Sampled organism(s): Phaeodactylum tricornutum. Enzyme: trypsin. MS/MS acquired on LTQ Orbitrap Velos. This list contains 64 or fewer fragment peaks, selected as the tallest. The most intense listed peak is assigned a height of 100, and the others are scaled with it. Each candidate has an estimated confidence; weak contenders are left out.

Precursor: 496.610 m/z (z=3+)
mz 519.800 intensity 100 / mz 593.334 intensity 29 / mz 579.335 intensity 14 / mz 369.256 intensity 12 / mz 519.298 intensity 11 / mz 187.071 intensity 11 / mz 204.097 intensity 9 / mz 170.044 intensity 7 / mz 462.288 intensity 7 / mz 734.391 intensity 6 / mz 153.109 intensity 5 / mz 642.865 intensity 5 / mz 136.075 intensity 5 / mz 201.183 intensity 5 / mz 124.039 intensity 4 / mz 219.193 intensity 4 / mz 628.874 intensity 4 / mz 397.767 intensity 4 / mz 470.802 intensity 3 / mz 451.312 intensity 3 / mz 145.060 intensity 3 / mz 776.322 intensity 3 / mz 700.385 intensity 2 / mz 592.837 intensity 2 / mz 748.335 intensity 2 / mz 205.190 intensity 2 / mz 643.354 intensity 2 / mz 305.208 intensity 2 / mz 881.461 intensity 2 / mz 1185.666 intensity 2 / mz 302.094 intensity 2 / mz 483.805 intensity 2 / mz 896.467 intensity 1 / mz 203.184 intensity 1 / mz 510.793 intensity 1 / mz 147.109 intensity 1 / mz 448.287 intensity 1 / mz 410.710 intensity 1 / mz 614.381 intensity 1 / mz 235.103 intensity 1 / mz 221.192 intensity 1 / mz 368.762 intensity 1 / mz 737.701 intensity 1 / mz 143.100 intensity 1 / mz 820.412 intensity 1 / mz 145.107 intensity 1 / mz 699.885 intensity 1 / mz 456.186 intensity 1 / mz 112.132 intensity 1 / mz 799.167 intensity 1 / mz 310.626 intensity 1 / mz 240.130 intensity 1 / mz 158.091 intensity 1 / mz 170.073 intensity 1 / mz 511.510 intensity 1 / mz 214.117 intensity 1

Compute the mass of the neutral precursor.
That works out to 1486.808 Da: (m/z − 1.00728) × 3.

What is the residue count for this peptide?
Residue count: 8.

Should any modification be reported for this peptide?
Reportable modification: yes; an iTRAQ 8-plex tag on the N-terminus and an iTRAQ 8-plex tag on K1.

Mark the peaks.
204.097: y2 | 369.256: b1++ | 397.767: b2++ | 462.288: b3++ | 519.800: b4++ | 1185.666: b5 | 593.334: b5++ | 642.865: b6++ | 699.885: b7++ | 187.071: y2-NH3 | 510.793: b4-H2O++ | 214.117: internal-VN | 302.094: internal-GED | 305.208: tag ion

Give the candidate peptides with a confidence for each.
[iTRAQ8plex]-K[iTRAQ8plex]GEDFVNA
Assignment confidence: 90%

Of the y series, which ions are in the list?
y2.

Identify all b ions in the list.
b1, b2, b3, b4, b5, b6 and b7.

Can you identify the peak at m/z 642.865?
Ion: b6++. m/z: 642.865. Corresponds to the first 6 residues (KGEDFV), charge 2+.

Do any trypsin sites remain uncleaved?
1, namely after K1.